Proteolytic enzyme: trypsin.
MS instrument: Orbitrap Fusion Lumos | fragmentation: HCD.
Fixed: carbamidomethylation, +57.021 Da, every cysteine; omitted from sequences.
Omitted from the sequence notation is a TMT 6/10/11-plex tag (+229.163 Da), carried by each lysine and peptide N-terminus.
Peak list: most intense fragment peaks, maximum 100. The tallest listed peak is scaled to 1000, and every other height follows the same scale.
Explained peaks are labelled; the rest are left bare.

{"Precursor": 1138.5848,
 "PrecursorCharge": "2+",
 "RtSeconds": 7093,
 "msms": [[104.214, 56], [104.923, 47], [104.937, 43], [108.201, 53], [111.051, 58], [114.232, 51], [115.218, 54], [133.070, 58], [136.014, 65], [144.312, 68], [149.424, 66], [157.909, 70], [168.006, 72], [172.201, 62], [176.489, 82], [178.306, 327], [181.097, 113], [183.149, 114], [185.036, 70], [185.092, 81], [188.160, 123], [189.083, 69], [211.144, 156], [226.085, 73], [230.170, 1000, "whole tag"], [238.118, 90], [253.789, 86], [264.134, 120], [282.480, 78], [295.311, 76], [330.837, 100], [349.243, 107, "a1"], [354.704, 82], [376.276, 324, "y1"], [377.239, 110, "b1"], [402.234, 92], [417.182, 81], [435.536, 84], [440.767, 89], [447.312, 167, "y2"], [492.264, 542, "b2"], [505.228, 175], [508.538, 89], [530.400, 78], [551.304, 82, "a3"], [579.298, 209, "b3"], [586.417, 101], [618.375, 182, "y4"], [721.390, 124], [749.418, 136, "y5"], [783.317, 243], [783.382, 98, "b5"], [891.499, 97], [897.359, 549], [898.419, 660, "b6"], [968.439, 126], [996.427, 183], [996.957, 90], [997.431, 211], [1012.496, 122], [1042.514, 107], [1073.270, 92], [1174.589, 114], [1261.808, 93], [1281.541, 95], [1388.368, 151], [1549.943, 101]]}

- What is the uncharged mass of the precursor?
  From (m/z − 1.00728) × 2 we get 2275.155 Da.

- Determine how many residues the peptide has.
  The peptide is 18 residues long.

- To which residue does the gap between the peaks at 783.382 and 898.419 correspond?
  The two peaks differ by 115.037; this matches aspartate (D), residue mass 115.027.

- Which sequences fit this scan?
  FDSFGDLSSASAIMGNAK - 0.99

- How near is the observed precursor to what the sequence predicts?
  Error in ppm: -0.4 (calculated m/z 1138.5853).

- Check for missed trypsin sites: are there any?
  No, none.